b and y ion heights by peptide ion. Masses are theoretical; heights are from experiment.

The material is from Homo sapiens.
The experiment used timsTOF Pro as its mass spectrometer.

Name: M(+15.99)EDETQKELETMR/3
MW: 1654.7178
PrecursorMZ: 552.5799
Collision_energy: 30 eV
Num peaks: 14
306.159 9 y2
392.112 44 b3
407.207 28 y3
453.739 42 y7++
521.155 35 b4
536.250 100 y4
568.292 38 y9++
632.814 76 y10++
649.334 92 y5
690.327 90 y11++
741.310 23 b12++
754.849 33 y12++
778.376 94 y6
906.471 38 y7

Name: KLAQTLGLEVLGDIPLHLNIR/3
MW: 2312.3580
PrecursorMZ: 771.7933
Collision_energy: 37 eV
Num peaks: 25
288.203 93 y2
402.246 53 y3
431.767 66 y7++
477.785 60 b9++
488.309 13 y8++
515.330 58 y4
527.319 67 b10++
542.330 70 b5
574.333 60 y10++
630.875 62 y11++
652.389 49 y5
655.414 65 b6
669.885 44 b13++
712.435 48 b7
765.473 22 y6
825.519 39 b8
862.526 90 y7
886.525 53 y16++
954.562 39 b9
975.610 100 y8
1036.597 70 y19++
1053.630 49 b10
1090.637 29 y9
1147.658 44 y10
1223.736 70 b12

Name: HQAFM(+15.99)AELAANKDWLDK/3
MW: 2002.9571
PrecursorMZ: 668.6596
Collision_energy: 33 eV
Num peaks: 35
262.140 50 y2
266.125 44 b2
316.136 54 b5++
337.162 33 b3
351.655 52 b6++
375.224 20 y3
416.176 57 b7++
459.738 42 y7++
472.718 31 b8++
484.230 40 b4
530.775 73 y9++
561.303 37 y4
587.317 73 y10++
600.777 37 b11++
631.266 100 b5
651.838 91 y11++
676.330 28 y5
687.357 54 y12++
702.303 82 b6
722.338 28 b13++
804.425 69 y6
815.378 74 b14++
831.345 83 b7
869.927 61 y15++
871.920 16 b15++
918.468 27 y7
929.433 24 b16++
933.956 44 y16++
944.429 8 b8
989.505 50 y8
1015.467 16 b9
1060.542 31 y9
1086.504 31 b10
1200.547 54 b11
1302.669 17 y11